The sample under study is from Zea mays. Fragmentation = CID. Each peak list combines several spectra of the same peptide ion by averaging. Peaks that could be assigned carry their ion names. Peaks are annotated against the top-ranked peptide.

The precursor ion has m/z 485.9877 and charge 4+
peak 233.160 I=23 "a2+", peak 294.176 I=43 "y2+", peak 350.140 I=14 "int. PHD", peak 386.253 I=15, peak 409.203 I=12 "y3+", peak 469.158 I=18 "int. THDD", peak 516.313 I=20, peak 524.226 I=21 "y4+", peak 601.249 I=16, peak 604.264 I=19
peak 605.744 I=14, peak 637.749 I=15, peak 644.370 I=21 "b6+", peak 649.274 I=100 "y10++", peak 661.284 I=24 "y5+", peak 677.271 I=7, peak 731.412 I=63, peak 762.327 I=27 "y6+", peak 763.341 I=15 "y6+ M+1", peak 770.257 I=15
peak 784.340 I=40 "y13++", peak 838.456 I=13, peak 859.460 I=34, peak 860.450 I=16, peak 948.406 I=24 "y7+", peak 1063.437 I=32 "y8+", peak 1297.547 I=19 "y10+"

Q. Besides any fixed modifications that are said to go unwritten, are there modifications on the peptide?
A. No reportable modification.

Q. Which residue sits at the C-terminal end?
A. Lysine, symbol K.

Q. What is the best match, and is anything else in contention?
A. LFIGNVPHDWTHDDFK
Confidence in the match: 99%

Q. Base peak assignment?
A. The signal at m/z 649.274 corresponds to y10++, namely the last 10 residues (PHDWTHDDFK), charge 2+.